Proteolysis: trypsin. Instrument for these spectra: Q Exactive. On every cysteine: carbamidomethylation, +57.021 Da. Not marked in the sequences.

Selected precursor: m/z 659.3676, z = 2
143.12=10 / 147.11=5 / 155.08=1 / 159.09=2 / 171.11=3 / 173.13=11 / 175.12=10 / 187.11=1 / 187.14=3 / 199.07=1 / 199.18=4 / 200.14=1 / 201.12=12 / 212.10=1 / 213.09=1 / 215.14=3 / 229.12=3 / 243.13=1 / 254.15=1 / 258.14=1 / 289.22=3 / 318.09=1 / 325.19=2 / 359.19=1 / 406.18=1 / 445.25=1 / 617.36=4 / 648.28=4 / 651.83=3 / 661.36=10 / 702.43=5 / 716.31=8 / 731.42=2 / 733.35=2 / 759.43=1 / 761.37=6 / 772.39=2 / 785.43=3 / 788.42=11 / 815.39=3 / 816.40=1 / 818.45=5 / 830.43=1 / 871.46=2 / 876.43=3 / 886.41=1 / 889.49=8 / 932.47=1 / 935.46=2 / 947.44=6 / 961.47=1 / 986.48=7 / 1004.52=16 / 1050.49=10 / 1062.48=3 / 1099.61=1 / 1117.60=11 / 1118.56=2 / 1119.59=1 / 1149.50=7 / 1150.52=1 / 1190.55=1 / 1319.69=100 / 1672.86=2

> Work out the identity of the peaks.
147.11: y1 +K; 289.22: y2 +K[+14.0157]; 731.42: y6; 818.45: y7 +S; 889.49: y8 +A; 445.25: y8^2; 1004.52: y9 +D; 1117.60: y10 +L; 201.12: b2 +SL; 173.13: a2

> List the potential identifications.
SLLDASEEAIK[+14.0157]K
Match probability: 85%
Next best: other, 15%

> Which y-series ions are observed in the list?
y1, y2, y6, y7, y8, y9 and y10.

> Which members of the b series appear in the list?
b2.

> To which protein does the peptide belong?
Vinculin (VCL, P18206), residues 721 to 732.

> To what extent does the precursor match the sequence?
Referenced to the computed m/z of 659.3666, the error is +1.4 ppm.